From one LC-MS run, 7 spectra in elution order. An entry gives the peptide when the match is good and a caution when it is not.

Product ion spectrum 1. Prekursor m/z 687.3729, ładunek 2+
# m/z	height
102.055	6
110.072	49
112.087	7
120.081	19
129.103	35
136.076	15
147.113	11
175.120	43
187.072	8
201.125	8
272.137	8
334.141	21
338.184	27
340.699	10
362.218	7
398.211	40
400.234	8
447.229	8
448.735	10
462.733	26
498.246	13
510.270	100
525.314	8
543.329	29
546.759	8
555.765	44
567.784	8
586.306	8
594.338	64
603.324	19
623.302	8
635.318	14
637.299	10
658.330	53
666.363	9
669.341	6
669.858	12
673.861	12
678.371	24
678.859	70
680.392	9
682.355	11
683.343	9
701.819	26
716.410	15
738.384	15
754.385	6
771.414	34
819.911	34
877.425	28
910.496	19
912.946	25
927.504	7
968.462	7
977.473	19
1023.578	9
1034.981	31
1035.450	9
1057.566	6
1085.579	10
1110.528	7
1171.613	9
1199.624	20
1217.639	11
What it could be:
- GEFLRLPNSANR: 0.99
Formula: C59H96N20O18; Error: +7.3 ppm; Explained intensity: 37%; Protein: Peptidase, M23/M37 family (DVU_1851, Q72AY9)
Assigned peaks: 102.055 -> Imm-E, 112.087 -> Imm-R-NH3, 120.081 -> Imm-F, 175.120 -> y1, 187.072 -> b2, 272.137 -> y2-NH3, 334.141 -> b3, 447.229 -> b4, 586.306 -> b5-NH3, 594.338 -> y10++, 603.324 -> b5, 658.330 -> y6, 678.371 -> prec-H2O++, 678.859 -> prec-NH3++, 716.410 -> b6, 754.385 -> y7-NH3, 771.414 -> y7, 927.504 -> b8, 1023.578 -> y9-NH3, 1085.579 -> b10, 1199.624 -> b11

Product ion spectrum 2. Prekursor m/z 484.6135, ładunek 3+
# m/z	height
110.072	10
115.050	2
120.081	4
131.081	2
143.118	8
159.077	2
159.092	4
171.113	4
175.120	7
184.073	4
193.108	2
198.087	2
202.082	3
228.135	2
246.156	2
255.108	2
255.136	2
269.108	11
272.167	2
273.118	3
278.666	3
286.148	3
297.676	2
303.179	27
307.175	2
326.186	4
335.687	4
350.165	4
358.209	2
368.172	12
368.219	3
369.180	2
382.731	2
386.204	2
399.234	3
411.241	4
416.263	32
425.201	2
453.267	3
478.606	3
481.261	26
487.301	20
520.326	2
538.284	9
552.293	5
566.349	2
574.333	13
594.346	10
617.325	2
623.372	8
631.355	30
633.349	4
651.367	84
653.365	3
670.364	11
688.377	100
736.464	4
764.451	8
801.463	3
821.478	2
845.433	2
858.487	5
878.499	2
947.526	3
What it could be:
- HMVLLGIGGSALGAR: 0.99
Formula: C63H110N20O17S; Error: +7.4 ppm; Explained intensity: 86%; Protein: Glucose-6-phosphate isomerase (pgi, Q725H4)
Assigned peaks: 110.072 -> Imm-H, 115.050 -> int(GG), 131.081 -> int(SA-CO), 143.118 -> int(LG-CO), 159.077 -> int(SA), 171.113 -> int(LG), 175.120 -> y1, 184.073 -> int(GGS-H2O), 202.082 -> int(GGS), 228.135 -> int(GIG), 246.156 -> y2, 269.108 -> b2, 273.118 -> int(GGSA), 278.666 -> y6-H2O++, 297.676 -> b5++, 303.179 -> y3, 307.175 -> y7-H2O++, 326.186 -> b6++, 335.687 -> y8-H2O++, 350.165 -> b3-H2O, 382.731 -> b7++, 399.234 -> y4-NH3, 411.241 -> b8++, 416.263 -> y4, 453.267 -> a4, 478.606 -> prec-H2O+++, 481.261 -> b4, 487.301 -> y5, 566.349 -> a5, 574.333 -> y6, 594.346 -> b5, 623.372 -> a6, 631.355 -> y7, 651.367 -> b6, 670.364 -> y8-H2O, 688.377 -> y8, 764.451 -> b7, 801.463 -> y9, 821.478 -> b8, 858.487 -> y10, 878.499 -> b9

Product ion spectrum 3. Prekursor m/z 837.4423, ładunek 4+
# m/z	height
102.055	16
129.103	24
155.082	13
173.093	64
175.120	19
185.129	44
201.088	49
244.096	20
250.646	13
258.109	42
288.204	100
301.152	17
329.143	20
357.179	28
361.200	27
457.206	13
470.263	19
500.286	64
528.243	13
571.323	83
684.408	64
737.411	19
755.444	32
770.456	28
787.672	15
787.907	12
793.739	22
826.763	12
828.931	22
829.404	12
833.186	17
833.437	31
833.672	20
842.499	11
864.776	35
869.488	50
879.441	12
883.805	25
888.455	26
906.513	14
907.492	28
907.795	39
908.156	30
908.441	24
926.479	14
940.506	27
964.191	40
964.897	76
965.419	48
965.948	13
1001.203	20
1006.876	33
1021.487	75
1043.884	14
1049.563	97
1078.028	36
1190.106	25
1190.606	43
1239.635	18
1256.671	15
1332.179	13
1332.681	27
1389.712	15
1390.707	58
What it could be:
- AEGAQAVAHGATGKGNDQVRFELAVNALAPDLR: 0.99
Formula: C143H232N46O47; Error: +6.7 ppm; Explained intensity: 64%; Protein: Argininosuccinate synthase (argG, P61522)
Assigned peaks: 102.055 -> Imm-E, 173.093 -> a2, 175.120 -> y1, 185.129 -> int(LA), 201.088 -> b2, 244.096 -> int(DQ), 250.646 -> y4++, 258.109 -> b3, 288.204 -> y2, 301.152 -> a4, 329.143 -> b4, 457.206 -> b5, 500.286 -> y4, 528.243 -> b6, 571.323 -> y5, 684.408 -> y6, 755.444 -> y7, 793.739 -> b24+++, 826.763 -> b25+++, 833.186 -> prec-NH3++++, 833.437 -> prec-NH3++++ M+1, 864.776 -> b26+++, 869.488 -> y8, 883.805 -> y25+++, 888.455 -> b27+++, 906.513 -> y16++, 907.492 -> y26+++, 940.506 -> y27+++, 964.191 -> y28+++, 1006.876 -> y29+++, 1049.563 -> y19++, 1190.106 -> b24++, 1190.606 -> b24++ M+1, 1239.635 -> b25++, 1256.671 -> y24++, 1332.179 -> b27++, 1332.681 -> b27++ M+1

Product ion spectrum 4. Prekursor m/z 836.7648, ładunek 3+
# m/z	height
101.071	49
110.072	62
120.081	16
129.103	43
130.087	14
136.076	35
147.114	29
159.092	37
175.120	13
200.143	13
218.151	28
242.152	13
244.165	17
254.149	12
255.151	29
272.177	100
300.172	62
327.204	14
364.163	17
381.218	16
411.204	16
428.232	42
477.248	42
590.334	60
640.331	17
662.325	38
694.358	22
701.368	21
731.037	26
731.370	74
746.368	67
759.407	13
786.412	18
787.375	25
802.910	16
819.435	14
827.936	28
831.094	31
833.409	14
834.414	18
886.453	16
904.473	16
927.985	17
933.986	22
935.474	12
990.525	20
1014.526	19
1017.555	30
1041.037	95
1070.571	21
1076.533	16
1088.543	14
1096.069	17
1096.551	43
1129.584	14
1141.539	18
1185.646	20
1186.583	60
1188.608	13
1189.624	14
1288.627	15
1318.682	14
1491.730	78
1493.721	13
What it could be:
- WLQPEHLIPAHGDFNLTSAYAK: 0.99
Formula: C117H170N30O32; Error: +5.1 ppm; Explained intensity: 69%; Protein: Ribonuclease J (rnj, Q6M173)
Assigned peaks: 101.071 -> Imm-Q, 110.072 -> Imm-H, 120.081 -> Imm-F, 129.103 -> y1-H2O, 130.087 -> y1-NH3, 136.076 -> Imm-Y, 147.114 -> y1, 159.092 -> Imm-W, 218.151 -> y2, 242.152 -> int(LQ), 272.177 -> a2, 300.172 -> b2, 364.163 -> int(PEH), 381.218 -> y3, 411.204 -> b3-NH3, 428.232 -> b3, 477.248 -> int(PEHL), 590.334 -> int(PEHLI), 640.331 -> y6, 662.325 -> y12++, 694.358 -> y19+++, 746.368 -> y14++, 802.910 -> y15++, 831.094 -> prec-NH3+++, 886.453 -> b7-H2O, 904.473 -> b7, 927.985 -> y17++, 1014.526 -> y9, 1017.555 -> b8, 1041.037 -> y19++, 1096.551 -> y20-NH3++, 1185.646 -> b10, 1186.583 -> y11, 1491.730 -> y14

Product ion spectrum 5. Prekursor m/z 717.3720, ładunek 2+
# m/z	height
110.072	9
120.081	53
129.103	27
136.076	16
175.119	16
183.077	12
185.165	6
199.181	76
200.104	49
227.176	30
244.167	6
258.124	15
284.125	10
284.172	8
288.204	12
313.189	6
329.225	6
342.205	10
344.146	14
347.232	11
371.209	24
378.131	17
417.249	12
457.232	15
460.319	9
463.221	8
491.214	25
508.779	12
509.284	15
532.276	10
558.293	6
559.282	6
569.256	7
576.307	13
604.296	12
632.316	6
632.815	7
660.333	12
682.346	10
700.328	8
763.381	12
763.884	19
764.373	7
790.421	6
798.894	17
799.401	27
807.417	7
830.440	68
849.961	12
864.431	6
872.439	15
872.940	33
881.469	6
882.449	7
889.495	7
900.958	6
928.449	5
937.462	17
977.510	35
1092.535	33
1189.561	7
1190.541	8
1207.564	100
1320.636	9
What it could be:
- LLDDFIGQDELR: 0.99
Formula: C63H100N16O22; Error: +6.7 ppm; Explained intensity: 54%; Protein: Holliday junction branch migration complex subunit RuvB (ruvB, P61531)
Assigned peaks: 120.081 -> Imm-F, 175.119 -> y1, 199.181 -> a2, 227.176 -> b2, 288.204 -> y2, 342.205 -> b3, 344.146 -> int(LDD), 378.131 -> int(DDF), 417.249 -> y3, 457.232 -> b4, 491.214 -> int(LDDF), 532.276 -> y4, 576.307 -> a5, 604.296 -> b5, 660.333 -> y5, 700.328 -> y6-NH3, 830.440 -> y7, 977.510 -> y8, 1092.535 -> y9, 1189.561 -> y10-H2O, 1190.541 -> y10-NH3, 1207.564 -> y10, 1320.636 -> y11

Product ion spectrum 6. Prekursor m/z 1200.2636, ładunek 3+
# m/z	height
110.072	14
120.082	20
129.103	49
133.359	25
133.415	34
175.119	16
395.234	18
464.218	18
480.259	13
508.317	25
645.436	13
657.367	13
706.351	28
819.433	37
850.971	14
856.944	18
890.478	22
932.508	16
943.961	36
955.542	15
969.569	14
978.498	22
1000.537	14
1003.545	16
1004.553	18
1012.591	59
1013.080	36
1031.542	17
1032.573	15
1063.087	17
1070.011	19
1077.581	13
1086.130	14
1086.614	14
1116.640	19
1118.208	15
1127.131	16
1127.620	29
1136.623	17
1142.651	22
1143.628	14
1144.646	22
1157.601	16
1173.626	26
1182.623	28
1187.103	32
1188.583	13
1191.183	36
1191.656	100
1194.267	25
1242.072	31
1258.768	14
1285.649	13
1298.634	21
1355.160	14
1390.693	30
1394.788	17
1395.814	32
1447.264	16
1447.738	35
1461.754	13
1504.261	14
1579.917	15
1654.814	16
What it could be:
- KYGDEILALLGTADDHPVLHEM[Oxidation]WHMSDLFTK: 0.80
- KYGDEILALLGTADDHPVLHEMWHM[Oxidation]SDLFTK: 0.10
These differ only in where the modification sits.
Protein: Pyruvate:ferredoxin oxidoreductase (poR, Q726T1)
Assigned peaks, taking the likeliest candidate: 110.072 -> Imm-H, 120.082 -> Imm-F, 129.103 -> y1-H2O, 395.234 -> y3, 464.218 -> b4, 508.317 -> y4, 706.351 -> b6, 819.433 -> b7, 856.944 -> b16++, 890.478 -> b8, 943.961 -> y15++, 978.498 -> y8, 1003.545 -> b9, 1004.553 -> b9 M+1, 1070.011 -> y17++, 1116.640 -> b10, 1194.267 -> prec-H2O+++, 1242.072 -> y21++, 1298.634 -> y22++, 1355.160 -> y23++, 1390.693 -> y24++

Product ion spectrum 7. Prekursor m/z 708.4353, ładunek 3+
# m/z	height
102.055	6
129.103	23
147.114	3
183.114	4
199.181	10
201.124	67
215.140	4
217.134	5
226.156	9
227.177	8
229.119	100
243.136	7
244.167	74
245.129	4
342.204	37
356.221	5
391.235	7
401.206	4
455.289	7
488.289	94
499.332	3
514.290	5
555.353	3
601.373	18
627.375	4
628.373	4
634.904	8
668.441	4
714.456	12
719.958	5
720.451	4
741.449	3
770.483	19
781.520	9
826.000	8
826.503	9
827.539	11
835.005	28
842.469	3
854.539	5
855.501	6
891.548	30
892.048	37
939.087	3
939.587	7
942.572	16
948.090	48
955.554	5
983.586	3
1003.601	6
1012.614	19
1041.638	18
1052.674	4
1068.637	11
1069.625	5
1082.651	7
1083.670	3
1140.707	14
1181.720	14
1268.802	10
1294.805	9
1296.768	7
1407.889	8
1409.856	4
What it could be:
- VELLETGIKVVDLLIPFPK: 0.99
Formula: C102H171N21O27; Error: +8.8 ppm; Explained intensity: 87%; Protein: ATP synthase subunit beta (atpD, Q72E04)
Assigned peaks: 102.055 -> Imm-E, 129.103 -> y1-H2O, 147.114 -> y1, 199.181 -> int(LL-CO), 201.124 -> a2, 215.140 -> int(EL-CO), 217.134 -> int(PF-CO), 226.156 -> y2-H2O, 227.177 -> int(LL), 229.119 -> b2, 243.136 -> int(EL), 244.167 -> y2, 245.129 -> int(PF), 342.204 -> b3, 356.221 -> int(ELL), 391.235 -> y3, 401.206 -> int(LETG), 455.289 -> b4, 488.289 -> y4, 601.373 -> y5, 634.904 -> y11++, 714.456 -> y6, 719.958 -> y13++, 770.483 -> y14++, 826.000 -> y15-H2O++, 826.503 -> y15-H2O++ M+1, 827.539 -> y7, 835.005 -> y15++, 891.548 -> y16++, 892.048 -> y16++ M+1, 939.087 -> y17-H2O++, 942.572 -> y8, 948.090 -> y17++, 983.586 -> b9, 1003.601 -> y18-H2O++, 1012.614 -> y18++, 1041.638 -> y9, 1082.651 -> b10, 1140.707 -> y10, 1181.720 -> b11, 1268.802 -> y11

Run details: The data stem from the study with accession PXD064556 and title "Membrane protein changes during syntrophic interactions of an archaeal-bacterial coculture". Species listed for the study: Nitratidesulfovibrio vulgaris str. Hildenborough and Methanococcus maripaludis S2. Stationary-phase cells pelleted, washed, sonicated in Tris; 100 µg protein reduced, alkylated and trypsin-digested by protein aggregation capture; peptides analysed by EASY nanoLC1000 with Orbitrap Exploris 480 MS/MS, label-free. The sample: material: whole cells; medium: CCMA medium, anaerobic, 37 °C; time: stationary phase. Enzyme used for proteolysis: trypsin. Fragmentation: HCD; instrument: Orbitrap Exploris 480.